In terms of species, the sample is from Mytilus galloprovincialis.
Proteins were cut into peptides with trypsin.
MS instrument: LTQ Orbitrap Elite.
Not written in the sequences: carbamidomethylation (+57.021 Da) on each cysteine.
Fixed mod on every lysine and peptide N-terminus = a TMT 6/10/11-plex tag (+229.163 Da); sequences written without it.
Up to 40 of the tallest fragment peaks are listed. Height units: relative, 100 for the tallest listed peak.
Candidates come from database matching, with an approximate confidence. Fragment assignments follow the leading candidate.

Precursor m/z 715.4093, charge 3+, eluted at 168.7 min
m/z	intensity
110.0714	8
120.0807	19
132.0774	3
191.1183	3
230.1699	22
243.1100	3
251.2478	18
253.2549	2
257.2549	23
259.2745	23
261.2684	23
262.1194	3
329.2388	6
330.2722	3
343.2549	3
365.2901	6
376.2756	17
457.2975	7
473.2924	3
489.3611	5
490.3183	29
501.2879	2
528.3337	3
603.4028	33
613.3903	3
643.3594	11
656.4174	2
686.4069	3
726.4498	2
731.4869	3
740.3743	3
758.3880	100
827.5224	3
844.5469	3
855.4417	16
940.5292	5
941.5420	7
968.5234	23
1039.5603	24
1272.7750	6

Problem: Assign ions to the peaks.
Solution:
y1: 376.2756
y2: 490.3183
y3: 603.4028
y5: 844.5469
b1: 329.2388
b2: 457.2975
b3: 528.3337
b4: 643.3594
b5: 758.3880
b6: 855.4417
b7: 968.5234
b8: 1039.5603
y2-NH3: 473.2924
y5-NH3: 827.5224
b5-H2O: 740.3743
a7: 940.5292
NQ internal: 243.1100
FN internal: 262.1194
imm F: 120.0807
cleaved tag: 230.1699

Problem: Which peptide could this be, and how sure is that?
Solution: VQADDPIAFNQLINK
Conf.: 0.99

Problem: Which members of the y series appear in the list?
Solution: y1, y2, y3 and y5.

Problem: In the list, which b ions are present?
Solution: b1, b2, b3, b4, b5, b6, b7 and b8.

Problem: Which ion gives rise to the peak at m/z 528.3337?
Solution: Peak m/z 528.3337 -> b3: the first 3 residues (VQA), charge 1+.